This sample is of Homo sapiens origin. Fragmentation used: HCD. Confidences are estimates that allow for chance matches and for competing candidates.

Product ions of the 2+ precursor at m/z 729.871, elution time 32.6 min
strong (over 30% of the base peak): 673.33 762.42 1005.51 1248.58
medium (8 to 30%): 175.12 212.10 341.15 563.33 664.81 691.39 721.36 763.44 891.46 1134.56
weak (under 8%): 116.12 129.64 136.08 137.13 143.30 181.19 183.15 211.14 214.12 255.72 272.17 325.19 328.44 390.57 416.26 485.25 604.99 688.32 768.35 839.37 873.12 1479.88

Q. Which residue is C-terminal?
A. It is arginine (R).

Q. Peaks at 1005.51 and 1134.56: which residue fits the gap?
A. The gap is 129.05, which matches glutamate (E), residue mass 129.04.

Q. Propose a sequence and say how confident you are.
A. IPNENEAQFQIR
Conf.: secure

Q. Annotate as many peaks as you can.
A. 175.12: y1 | 416.26: y3 | 563.33: y4 | 691.39: y5 | 762.42: y6 | 891.46: y7 | 1005.51: y8 | 1134.56: y9 | 1248.58: y10 | 673.33: y11 2+ | 211.14: b2 | 325.19: b3 | 768.35: b7 | 664.81: y11-NH3 2+ | 183.15: a2 | 721.36: parent-NH3 2+ | 212.10: internal PN | 341.15: internal PNE

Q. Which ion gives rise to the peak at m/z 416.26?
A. Ion: y3. m/z: 416.26. Corresponds to the last 3 residues (QIR), charge 1+.